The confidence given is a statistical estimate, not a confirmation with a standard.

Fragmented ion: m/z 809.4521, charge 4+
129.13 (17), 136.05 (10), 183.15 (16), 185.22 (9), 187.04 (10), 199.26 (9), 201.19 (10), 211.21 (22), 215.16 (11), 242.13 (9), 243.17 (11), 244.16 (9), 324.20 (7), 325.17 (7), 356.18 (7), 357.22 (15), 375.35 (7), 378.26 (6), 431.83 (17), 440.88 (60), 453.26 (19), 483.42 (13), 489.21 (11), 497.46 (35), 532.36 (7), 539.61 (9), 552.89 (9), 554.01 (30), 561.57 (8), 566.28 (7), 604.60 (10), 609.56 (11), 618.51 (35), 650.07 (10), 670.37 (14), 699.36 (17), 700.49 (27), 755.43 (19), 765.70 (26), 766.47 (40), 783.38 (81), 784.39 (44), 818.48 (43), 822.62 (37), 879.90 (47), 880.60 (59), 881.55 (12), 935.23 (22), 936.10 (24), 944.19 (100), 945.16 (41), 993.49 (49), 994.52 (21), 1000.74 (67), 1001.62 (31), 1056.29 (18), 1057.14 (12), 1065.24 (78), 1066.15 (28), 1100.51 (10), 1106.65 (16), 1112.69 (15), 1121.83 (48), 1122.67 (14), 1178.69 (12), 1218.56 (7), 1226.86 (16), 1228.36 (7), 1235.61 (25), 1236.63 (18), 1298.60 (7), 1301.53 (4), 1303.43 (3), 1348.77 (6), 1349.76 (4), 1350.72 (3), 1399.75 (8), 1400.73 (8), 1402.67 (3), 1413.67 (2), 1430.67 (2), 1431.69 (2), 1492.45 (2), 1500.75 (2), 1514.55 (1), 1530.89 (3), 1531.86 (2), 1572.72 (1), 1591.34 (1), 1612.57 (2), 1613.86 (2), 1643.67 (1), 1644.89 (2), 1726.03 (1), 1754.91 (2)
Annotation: y3 375.35; y4 489.21; y6 699.36; y10 1112.69; y12 1298.60; y12²⁺ 650.07; y13 1399.75; y13²⁺ 700.49; y14 1530.89; y14²⁺ 765.70; y15²⁺ 822.62; y16²⁺ 879.90; y17²⁺ 944.19; y18²⁺ 1000.74; y19²⁺ 1065.24; y20²⁺ 1121.83; y22²⁺ 1226.86; y22³⁺ 818.48; b2 215.16; b6 670.37; b7 783.38; b8²⁺ 440.88; b9 993.49; b9²⁺ 497.46; b10 1106.65; b10²⁺ 554.01; b11 1235.61; b11²⁺ 618.51; b12 1348.77; b26²⁺ 1430.67; y1-H2O 129.13; y3-H2O 357.22; b5-NH3 566.28; b11-NH3 1218.56; a2 187.04; a7 755.43; b7 M+1 784.39; b9 M+1 994.52; b11 M+1 1236.63; b12 M+1 1349.76; y13 M+1 1400.73; y14 M+1 1531.86
Top hit: TLRDPSLPLLELQDIMTSVSGRIPLNVEK (almost certain, 99%)
Elemental formula: C142H244N38O45S
Precursor mass error: +3.1 ppm
Share of listed intensity explained: 65%
Protein match: Acetyl-CoA carboxylase 1 (Acaca, Q5SWU9)
Protein positions: 887-915
Species: Mus musculus

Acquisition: Enzyme used for proteolysis: trypsin. The spectra come from Orbitrap Fusion, and fragmentation was by HCD. Fragments were measured at unit resolution, so match them within 0.5 m/z.